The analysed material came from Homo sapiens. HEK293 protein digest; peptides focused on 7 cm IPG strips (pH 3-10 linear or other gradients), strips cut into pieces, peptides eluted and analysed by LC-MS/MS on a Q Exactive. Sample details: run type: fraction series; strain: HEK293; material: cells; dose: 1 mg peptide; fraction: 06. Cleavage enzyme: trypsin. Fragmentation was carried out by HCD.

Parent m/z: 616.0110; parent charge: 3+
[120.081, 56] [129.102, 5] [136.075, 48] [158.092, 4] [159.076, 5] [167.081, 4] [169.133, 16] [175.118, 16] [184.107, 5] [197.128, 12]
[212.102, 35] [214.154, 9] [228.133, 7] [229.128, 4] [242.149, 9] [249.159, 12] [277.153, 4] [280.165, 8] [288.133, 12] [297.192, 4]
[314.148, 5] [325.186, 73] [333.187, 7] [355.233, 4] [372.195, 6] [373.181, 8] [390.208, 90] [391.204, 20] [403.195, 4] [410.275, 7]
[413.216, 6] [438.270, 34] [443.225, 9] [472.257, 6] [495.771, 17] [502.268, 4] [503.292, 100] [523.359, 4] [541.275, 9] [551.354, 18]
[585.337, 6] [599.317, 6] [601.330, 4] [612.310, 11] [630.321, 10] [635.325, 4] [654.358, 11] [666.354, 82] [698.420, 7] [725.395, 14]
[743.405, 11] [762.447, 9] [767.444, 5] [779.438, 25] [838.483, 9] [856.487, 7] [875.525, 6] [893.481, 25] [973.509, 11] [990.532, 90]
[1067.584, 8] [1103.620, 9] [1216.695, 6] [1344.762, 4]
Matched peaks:
120.081  F immonium
136.075  Y immonium
158.092  y1-NH3
159.076  b2
169.133  PV-CO internal
175.118  y1
184.107  PN-CO internal
197.128  PV internal
212.102  PN internal
214.154  QI-CO internal
228.133  VQ internal
229.128  y2-NH3
242.149  QI internal
249.159  LY-CO internal
277.153  LY internal
288.133  b3-H2O
325.186  PVQ internal
333.187  y3
355.233  QIL internal
372.195  y4-H2O
373.181  y4-NH3
390.208  y4
403.195  b4
438.270  PVQI internal
472.257  FPVQ internal
495.771  y9 2+
502.268  b5
503.292  y5
551.354  PVQIL internal
601.330  PNLYL internal
612.310  b6-H2O
630.321  b6
666.354  y6
725.395  b7-H2O
743.405  b7
779.438  y7
838.483  b8-H2O
856.487  b8
893.481  y8
973.509  y9-NH3
990.532  y9
1067.584  b10
1103.620  y10
1216.695  y11
1344.762  y12
Putative IDs:
- ASFPVQILPNLYLGSAR | 0.99
Theoretical neutral mass: 1845.0149 Da; Source protein: Dual specificity protein phosphatase 9 (DUSP9, Q99956); Location: 201-217; Taxon: Homo sapiens; Observed mass: 1845.011 Da; Stretches of unproven order: A1-S2, F3-P4, S15-A16